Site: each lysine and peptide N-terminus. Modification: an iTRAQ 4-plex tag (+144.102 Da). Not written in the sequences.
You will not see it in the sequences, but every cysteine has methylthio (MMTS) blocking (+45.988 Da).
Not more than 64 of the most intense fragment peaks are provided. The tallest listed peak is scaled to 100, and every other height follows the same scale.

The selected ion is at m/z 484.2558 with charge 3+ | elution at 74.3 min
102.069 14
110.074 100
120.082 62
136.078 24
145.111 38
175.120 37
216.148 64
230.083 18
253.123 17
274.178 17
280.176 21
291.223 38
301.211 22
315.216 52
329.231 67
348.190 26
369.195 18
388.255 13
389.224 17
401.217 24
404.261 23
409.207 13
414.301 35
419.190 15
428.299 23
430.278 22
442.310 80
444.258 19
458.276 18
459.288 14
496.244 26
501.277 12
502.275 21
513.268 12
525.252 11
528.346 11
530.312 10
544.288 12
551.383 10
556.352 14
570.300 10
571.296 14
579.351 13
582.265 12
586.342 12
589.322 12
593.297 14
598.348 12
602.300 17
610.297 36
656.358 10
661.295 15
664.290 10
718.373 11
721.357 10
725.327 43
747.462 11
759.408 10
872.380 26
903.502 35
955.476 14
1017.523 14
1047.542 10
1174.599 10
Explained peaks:
Imm-H	110.074
Imm-F	120.082
Imm-Y	136.078
cleaved tag	145.111
y_1	175.120
b_1	216.148
b_2	329.231
b_3	442.310
y_4	496.244
b_8-NH3(2+)	513.268
y_5	610.297
y_6	725.327
y_7	872.380
Suggested sequence: ALLHFDNSYAR
Match probability: 99%
Mods: only the fixed ones
Share of listed intensity explained: 42%
Bonds covered: 8 of 10
Residues the ladder does not order: S8-A10

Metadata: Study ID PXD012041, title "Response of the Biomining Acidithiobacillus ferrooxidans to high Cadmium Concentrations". The sample was obtained from Acidithiobacillus ferrooxidans ATCC 53993. Recorded for this sample: strain: ATCC 53993; material: cells; itraq mix: control (114), adapted to 100 mM CdSO4 (115), 60 min shock in 75 mM CdSO4 (116). Digestion: trypsin. Instrument of acquisition: TripleTOF 5600.